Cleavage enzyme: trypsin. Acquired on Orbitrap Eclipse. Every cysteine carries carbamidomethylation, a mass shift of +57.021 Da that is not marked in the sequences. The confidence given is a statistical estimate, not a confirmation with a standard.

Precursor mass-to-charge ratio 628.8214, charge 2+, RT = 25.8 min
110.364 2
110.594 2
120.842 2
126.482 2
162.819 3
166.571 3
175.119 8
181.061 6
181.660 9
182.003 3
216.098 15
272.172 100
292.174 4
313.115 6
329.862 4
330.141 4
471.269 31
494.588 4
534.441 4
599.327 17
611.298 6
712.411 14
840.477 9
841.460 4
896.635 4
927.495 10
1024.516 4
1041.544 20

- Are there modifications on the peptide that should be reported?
  No, there is none to report.

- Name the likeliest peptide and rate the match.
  {"SQNSQIQPQAR": 0.99}

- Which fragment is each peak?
  175.12 y1+; 216.10 b2+; 313.12 b3-NH3+; 330.14 b3+; 471.27 y4+; 599.33 y5+; 712.41 y6+; 840.48 y7+; 927.50 y8+; 1024.52 y9-NH3+; 1041.54 y9+